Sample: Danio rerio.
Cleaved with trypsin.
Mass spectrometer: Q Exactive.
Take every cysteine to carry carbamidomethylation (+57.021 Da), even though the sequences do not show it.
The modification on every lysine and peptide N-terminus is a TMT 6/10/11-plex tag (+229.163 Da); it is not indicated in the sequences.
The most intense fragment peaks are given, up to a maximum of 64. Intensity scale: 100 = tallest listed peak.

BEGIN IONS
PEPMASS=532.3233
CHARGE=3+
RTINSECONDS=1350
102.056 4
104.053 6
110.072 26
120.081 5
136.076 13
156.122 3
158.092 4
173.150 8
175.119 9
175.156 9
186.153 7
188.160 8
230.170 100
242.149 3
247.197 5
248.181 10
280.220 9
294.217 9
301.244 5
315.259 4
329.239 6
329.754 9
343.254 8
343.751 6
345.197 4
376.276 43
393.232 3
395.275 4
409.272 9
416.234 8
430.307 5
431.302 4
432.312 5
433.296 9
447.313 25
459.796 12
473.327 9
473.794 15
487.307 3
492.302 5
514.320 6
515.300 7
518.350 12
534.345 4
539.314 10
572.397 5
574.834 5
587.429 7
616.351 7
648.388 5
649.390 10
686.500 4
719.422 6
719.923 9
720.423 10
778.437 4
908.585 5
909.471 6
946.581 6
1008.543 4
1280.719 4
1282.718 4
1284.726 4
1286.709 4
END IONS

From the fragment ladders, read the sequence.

The 3+ precursor ion, m/z 532.3233, has neutral mass 1593.948 Da.

Reading from the C-terminal end, the y series starts at water plus a proton (19.018):
y1 376.276: +357.258 = K(+229.16)
y2 447.313: +71.037 = A
y3 518.350: +71.037 = A
y4 649.390: +131.040 = M
y5 778.437: +129.047 = E
y6 909.471: +131.034 = M
y7 1008.543: +99.072 = V
Beyond the last y ion, up to the whole peptide (MH+): 586.41 = K(+229.16) with the terminal +229.16

For the b series, read from the N-terminus and start from a proton (1.007):
b1 587.429: +586.422 = K(+229.16) with the terminal +229.16
b2 686.500: +99.071 = V
b4 946.581: +260.081 = possibly E + M (order not shown)

KVMEMAAK matches; calculated mass 1593.955 Da.

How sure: 99%
Ions assigned:
immonium E: 102.056
immonium M: 104.053
tag ion: 230.170
b1^2+: 294.217
b2^2+: 343.751
y1: 376.276
b3^2+: 409.272
y2: 447.313
b4^2+: 473.794
y3: 518.350
b5^2+: 539.314
b6^2+: 574.834
b1: 587.429
y4: 649.390
b2: 686.500
y5: 778.437
y6: 909.471
b4: 946.581
y7: 1008.543